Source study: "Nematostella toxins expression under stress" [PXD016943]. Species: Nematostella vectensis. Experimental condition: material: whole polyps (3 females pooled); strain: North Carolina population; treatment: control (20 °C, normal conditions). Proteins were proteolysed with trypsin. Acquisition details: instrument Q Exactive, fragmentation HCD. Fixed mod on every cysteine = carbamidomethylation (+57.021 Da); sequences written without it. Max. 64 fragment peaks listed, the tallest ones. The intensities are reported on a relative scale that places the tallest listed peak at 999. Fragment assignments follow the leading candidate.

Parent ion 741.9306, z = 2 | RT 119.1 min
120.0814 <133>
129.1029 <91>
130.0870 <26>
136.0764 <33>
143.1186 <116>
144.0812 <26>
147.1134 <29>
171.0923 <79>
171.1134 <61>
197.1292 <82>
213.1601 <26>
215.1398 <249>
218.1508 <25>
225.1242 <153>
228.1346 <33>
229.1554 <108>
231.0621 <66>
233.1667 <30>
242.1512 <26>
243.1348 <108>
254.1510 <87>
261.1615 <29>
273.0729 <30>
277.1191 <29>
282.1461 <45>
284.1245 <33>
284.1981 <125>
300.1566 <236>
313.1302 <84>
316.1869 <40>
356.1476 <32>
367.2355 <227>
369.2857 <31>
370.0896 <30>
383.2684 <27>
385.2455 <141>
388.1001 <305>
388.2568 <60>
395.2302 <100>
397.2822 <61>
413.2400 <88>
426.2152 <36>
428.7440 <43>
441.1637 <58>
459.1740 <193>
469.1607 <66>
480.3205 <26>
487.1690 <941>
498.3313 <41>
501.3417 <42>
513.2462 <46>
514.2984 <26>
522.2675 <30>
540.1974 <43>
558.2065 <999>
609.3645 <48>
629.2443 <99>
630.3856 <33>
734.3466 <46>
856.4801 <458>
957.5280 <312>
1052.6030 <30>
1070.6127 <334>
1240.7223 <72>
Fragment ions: y1 +K = 147.1134 | y2 +A = 218.1508 | y4 +GL = 388.2568 | y5 +L = 501.3417 | y6 +E = 630.3856 | y8 +PE = 856.4801 | y8(2+) = 428.7440 | y9 +T = 957.5280 | y10 +L = 1070.6127 | y12 +GI = 1240.7223 | b2 +EL = 243.1348 | b3 +G = 300.1566 | b4 +I = 413.2400 | y1-H2O = 129.1029 | y1-NH3 = 130.0870 | y10-H2O = 1052.6030 | b2-H2O = 225.1242 | b3-H2O = 282.1461 | b4-H2O = 395.2302 | b6-H2O = 609.3645 | a2 = 215.1398 | a4 = 385.2455 | int. GLA = 242.1512 | int. LGI = 284.1981 | int. PEE = 356.1476 | int. LGIL = 397.2822
Best candidate: ELGILTPEELGLAK
How sure: very high
Modifications: none; Elemental formula: C67H115N15O22; Intensity explained: 40%; Cleavages seen: 10 of 13; Source protein: Cytochrome c oxidase subunit 5A, mitochondrial (NEMVEDRAFT_v1g175253, A7SX99); Protein's organism: Nematostella vectensis; Measured neutral mass: 1481.847 Da; Residues whose order the peaks leave open: E1-L2, P7-E8, G11-L12